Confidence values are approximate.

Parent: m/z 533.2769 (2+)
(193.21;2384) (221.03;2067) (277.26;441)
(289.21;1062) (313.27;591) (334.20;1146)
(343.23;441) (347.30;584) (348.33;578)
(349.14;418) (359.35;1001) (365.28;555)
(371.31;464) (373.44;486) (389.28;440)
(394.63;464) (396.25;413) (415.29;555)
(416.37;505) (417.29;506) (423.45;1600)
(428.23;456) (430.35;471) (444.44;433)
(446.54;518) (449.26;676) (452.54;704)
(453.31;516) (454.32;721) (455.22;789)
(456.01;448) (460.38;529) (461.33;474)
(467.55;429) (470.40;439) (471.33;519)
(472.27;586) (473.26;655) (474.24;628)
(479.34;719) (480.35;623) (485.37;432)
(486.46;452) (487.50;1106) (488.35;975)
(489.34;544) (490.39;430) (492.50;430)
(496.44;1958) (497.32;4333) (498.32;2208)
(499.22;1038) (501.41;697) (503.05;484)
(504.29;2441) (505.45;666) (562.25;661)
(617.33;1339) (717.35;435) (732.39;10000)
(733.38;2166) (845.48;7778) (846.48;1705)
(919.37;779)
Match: GYIDLDELK, very high, 99%
Calculated mass: 1064.5390 Da; Error: +0.2 ppm; Explained intensity: 51%; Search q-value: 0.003; Peptide ends: one end was not made by the enzyme
Ion assignments:
y6: 732.39
y7: 845.48
y4: 504.29
a2: 193.21
y6 isotope: 733.38
b2: 221.03
y7 isotope: 846.48
y7++: 423.45
y5: 617.33
b3: 334.20
b8: 919.37
b4: 449.26
y4 isotope: 505.45
b5: 562.25
y3-H2O: 371.31
y3: 389.28

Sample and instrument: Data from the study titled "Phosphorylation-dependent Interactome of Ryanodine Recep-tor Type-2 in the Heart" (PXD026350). Species of origin: Mus musculus. Sample conditions: material: heart ventricle lysate; treatment: IgG isotype control antibody. The enzyme used for digestion was trypsin. Mass spectrometer LTQ Orbitrap Discovery, fragmentation CID. Fragment m/z values are accurate only to about 0.5.